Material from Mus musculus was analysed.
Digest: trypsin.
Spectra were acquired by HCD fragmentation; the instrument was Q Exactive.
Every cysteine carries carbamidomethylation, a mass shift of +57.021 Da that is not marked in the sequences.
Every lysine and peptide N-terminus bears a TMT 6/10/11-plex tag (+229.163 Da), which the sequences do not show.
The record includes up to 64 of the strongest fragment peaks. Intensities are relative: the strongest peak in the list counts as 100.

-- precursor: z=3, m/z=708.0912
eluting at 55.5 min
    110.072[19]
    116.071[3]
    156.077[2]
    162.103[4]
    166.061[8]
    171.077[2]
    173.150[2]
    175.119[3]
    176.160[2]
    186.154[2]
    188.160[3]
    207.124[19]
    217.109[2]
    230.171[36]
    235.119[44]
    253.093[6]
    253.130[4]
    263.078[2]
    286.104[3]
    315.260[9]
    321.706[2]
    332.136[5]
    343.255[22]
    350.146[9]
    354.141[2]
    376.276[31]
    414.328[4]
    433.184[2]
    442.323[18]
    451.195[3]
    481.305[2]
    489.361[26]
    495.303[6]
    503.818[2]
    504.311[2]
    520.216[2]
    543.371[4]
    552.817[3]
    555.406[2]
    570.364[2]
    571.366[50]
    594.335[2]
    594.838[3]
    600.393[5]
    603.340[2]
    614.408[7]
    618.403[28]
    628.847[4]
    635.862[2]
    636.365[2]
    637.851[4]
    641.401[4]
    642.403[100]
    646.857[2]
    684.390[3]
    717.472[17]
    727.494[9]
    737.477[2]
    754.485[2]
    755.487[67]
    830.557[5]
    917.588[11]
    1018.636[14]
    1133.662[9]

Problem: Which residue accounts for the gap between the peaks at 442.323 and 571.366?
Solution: The residue matching the gap of 129.043 is glutamate (E), residue mass 129.043.

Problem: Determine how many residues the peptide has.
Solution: Length: 15 residues.

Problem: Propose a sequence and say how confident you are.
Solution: LVEALPHN(deam)TSLVELK - secure, 99%

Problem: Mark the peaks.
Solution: {"H immonium": 110.072, "int PH-CO": 207.124, "whole tag": 230.171, "int PH": 235.119, "int HN(deam)": 253.093, "a1": 315.260, "b1": 343.255, "int PHN(deam)": 350.146, "int HN(deam)T": 354.141, "y1": 376.276, "a2": 414.328, "b2": 442.323, "int PHN(deam)T": 451.195, "y2": 489.361, "b7^2": 495.303, "a3": 543.371, "b8^2": 552.817, "b3": 571.366, "b9-H2O^2": 594.335, "b9-H2O^2 isotope": 594.838, "y3-H2O": 600.393, "b9^2": 603.340, "a4": 614.408, "y3": 618.403, "y9^2": 635.862, "y9^2 isotope": 636.365, "b10-H2O^2": 637.851, "b4": 642.403, "b10^2": 646.857, "y10^2": 684.390, "y4": 717.472, "a5": 727.494, "b5-H2O": 737.477, "b5": 755.487, "y5": 830.557, "y6": 917.588, "y7": 1018.636, "y8": 1133.662}

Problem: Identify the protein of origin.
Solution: Tropomodulin-1 (Tmod1, P49813), residues 272 to 286.

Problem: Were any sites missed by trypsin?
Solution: No missed cleavages.

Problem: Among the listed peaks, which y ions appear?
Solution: y1, y2, y3, y4, y5, y6, y7, y8, y9 and y10.